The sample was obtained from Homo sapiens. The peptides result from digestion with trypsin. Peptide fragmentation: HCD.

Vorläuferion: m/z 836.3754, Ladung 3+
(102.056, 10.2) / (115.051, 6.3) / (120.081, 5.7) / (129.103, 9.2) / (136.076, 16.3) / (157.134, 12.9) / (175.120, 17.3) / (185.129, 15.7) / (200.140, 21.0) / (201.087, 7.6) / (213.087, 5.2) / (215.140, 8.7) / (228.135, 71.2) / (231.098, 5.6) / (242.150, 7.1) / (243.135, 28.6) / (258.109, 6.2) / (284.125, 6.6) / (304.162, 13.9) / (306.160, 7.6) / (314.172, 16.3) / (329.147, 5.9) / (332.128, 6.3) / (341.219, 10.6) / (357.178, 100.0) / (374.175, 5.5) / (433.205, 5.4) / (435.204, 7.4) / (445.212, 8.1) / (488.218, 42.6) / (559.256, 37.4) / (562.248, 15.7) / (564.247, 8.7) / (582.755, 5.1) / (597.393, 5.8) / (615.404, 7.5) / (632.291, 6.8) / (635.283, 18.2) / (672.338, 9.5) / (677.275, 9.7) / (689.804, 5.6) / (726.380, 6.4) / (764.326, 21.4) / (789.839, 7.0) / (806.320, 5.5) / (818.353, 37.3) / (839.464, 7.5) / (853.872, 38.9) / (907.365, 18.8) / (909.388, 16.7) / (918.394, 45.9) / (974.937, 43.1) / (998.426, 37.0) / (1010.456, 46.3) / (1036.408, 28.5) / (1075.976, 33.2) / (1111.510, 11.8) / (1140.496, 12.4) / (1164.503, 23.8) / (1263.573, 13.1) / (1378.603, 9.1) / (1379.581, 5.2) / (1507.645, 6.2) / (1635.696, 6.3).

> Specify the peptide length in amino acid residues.
22 amino acid residues.

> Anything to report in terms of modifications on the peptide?
Yes. Mods: carbamylation on the N-terminus.

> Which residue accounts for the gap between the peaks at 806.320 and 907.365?
The spacing of 101.045 matches threonine (T), whose residue mass is 101.048.

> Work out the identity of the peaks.
- y1 +R, 175.12
- y2 +E, 304.16
- y3 +E, 433.21
- y4 +E, 562.25
- y5 +D, 677.28
- y6 +E, 806.32
- y7 +T, 907.37
- y8 +E, 1036.41
- y9 +K, 1164.50
- y9²⁺, 582.76
- y10 +V, 1263.57
- y10²⁺, 632.29
- y11 +D, 1378.60
- y11²⁺, 689.80
- y12 +E, 1507.65
- y13²⁺ +A, 789.84
- y14 +G, 1635.70
- y14²⁺, 818.35
- y15²⁺ +A, 853.87
- y16²⁺ +E, 918.39
- y17²⁺ +I, 974.94
- y18²⁺ +A, 1010.46
- y19²⁺ +M, 1075.98
- y20²⁺ +E, 1140.50
- b1 +[Carbamyl]-A, 115.05
- b2 +L, 228.14
- b3 +E, 357.18
- b4 +M, 488.22
- b5 +A, 559.26
- b6 +I, 672.34
- y16-H2O²⁺, 909.39
- b11-H2O, 1111.51
- a2, 200.14
- int. AI-CO, 157.13
- int. AI, 185.13
- int. EA, 201.09
- int. ET-H2O, 213.09
- int. LE-CO, 215.14
- int. ET, 231.10
- int. LE, 243.14
- int. EAG, 258.11
- int. AIE, 314.17
- int. EAGA, 329.15
- int. EMA, 332.13
- int. LEM, 374.18
- int. LEMA, 445.21
- E immonium, 102.06

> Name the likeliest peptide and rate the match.
[Carbamyl]-ALEMAIEAGAEDVKETEDEEER
Conf.: near certain, 99%